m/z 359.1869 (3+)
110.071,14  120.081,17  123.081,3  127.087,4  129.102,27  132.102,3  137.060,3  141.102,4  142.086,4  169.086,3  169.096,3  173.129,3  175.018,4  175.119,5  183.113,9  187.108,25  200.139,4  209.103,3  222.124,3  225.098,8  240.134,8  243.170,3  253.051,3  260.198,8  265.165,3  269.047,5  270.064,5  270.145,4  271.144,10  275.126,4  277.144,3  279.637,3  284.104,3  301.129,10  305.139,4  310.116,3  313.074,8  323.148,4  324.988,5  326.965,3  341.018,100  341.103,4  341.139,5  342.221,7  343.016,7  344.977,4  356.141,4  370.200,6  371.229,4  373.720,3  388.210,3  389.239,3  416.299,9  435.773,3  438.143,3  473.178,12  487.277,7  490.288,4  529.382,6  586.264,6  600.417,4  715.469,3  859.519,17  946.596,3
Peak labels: 132.102 (y1 +L) | 260.198 (y2 +K) | 389.239 (y3 +E) | 490.288 (y4 +T) | 388.210 (y7++ +GDL) | 301.129 (b2 +YH) | 473.178 (b4 +GD) | 586.264 (b5 +L) | 243.170 (y2-NH3) | 371.229 (y3-H2O) | 110.071 (H immonium)
Putative peptide: YHGDLTEKL
Estimated confidence: 0.90
Competing matches: none
Modifications: none | Formula: C48H74N12O16 | Theoretical neutral mass: 1074.5346 Da | Matched intensity: 15% | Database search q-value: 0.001 | Precursor neutral mass: 1074.539 Da | Order not shown by the fragments: Y1-H2, G3-D4

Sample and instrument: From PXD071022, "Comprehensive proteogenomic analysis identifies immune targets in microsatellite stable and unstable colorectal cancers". Origin (species): Homo sapiens. Experimental condition: material: primary tumor tissue (colon); clinical group: colorectal adenocarcinoma; extract: HLA class I peptides (W6/32 immunoprecipitation). Keep in mind that nobody digested this sample with a protease before measuring it. Analysis was carried out on Orbitrap Ascend.